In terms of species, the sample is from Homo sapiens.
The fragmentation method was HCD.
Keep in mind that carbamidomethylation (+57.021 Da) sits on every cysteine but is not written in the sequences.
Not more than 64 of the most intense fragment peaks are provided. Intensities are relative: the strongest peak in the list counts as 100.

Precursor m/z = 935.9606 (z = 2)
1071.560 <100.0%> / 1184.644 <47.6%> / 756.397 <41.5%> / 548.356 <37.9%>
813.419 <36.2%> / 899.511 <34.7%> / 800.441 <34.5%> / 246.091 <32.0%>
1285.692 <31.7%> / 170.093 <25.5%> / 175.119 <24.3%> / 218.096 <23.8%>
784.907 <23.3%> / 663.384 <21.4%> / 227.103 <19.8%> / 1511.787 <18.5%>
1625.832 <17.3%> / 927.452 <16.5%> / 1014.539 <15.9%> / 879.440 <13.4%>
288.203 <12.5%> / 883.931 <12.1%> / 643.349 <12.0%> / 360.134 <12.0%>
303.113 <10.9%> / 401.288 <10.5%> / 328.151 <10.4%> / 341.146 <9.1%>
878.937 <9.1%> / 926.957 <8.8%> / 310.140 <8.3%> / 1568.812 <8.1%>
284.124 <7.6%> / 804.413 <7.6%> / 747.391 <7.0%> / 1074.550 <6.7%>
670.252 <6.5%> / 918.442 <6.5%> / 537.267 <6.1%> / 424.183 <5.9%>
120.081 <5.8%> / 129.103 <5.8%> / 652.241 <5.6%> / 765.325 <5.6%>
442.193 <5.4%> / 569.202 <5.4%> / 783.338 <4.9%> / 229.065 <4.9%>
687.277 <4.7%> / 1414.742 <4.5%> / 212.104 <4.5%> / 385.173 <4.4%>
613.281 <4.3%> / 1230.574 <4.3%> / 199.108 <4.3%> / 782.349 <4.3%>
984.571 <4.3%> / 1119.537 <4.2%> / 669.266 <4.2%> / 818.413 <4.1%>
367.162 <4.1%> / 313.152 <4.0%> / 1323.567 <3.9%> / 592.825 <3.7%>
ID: NMGGPETLGDVHDFLLR
Certainty: 99%
Close rivals: nothing close
Elemental formula: C81H127N23O26S
Monoisotopic mass: 1869.9043 Da
Error: +1.2 ppm
Intensity explained: 88%
Bond coverage: 16 of 16
From protein: Ferrochelatase, mitochondrial (FECH, P22830)
Protein positions: 75-91
Identified fragments:
120.081  imm(F)
175.119  y1
199.108  int PE-CO
212.104  int GGP
218.096  a2
227.103  int PE
229.065  b2-NH3
246.091  b2
284.124  int GPE
288.203  y2
303.113  b3
310.140  int PET-H2O
328.151  int PET
341.146  int GGPE
360.134  b4
385.173  int GPET
401.288  y3
548.356  y4
569.202  b6-NH3
592.825  y10^2+
613.281  int PETLGD
643.349  y11^2+
663.384  y5
669.266  b7-H2O
670.252  b7-NH3
687.277  b7
747.391  y13-H2O^2+
756.397  y13^2+
782.349  b8-H2O
783.338  b8-NH3
784.907  y14^2+
800.441  y6
804.413  y15-H2O^2+
813.419  y15^2+
878.937  y16^2+
879.440  y16^2+ isotope
899.511  y7
926.957  p-H2O^2+
927.452  p-NH3^2+
1014.539  y8
1071.560  y9
1184.644  y10
1285.692  y11
1323.567  b13
1414.742  y12
1511.787  y13
1568.812  y14
1625.832  y15